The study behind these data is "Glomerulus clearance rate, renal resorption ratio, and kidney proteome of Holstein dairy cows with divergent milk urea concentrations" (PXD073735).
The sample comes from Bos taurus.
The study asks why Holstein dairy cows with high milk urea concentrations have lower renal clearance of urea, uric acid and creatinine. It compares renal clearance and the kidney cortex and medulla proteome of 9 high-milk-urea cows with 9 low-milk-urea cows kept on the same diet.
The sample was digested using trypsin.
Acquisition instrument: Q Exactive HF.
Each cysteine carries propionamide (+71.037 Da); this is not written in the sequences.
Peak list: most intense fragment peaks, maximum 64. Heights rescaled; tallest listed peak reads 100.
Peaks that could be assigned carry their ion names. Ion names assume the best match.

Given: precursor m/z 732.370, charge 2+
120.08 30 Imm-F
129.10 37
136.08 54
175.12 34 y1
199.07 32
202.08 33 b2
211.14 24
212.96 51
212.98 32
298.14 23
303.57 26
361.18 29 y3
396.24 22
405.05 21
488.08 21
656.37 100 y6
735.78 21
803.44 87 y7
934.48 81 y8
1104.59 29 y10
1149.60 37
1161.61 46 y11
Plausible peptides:
#1 SNTGGLMFPVVEGR [confident]
Intensity explained: 54%
Bond coverage: 8 of 13
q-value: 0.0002
Protein's organism: Bos taurus
Measured neutral mass: 1462.725 Da